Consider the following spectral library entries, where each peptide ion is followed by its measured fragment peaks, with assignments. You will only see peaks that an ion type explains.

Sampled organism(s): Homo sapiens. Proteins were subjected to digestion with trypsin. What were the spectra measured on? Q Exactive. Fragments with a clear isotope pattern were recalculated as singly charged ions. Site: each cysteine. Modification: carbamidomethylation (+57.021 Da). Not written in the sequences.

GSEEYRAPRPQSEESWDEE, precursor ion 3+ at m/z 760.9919
159.091 119 W immonium
199.071 18 internal SE-H2O
217.082 68 internal SE
245.076 107 internal DE
259.092 213 y2-H2O
277.103 42 y2
302.112 17 internal WD
374.118 33 y3-H2O
392.130 15 y3
636.312 12 b11²⁺
722.306 16 b6
1487.684 98 b13
1588.732 73 a14
1616.730 238 b14
1675.768 118 a15
1685.744 77 b15-H2O
1703.761 327 b15
1987.844 54 b17-NH3
2004.866 999 b17
2133.910 255 b18
Confidence: 99%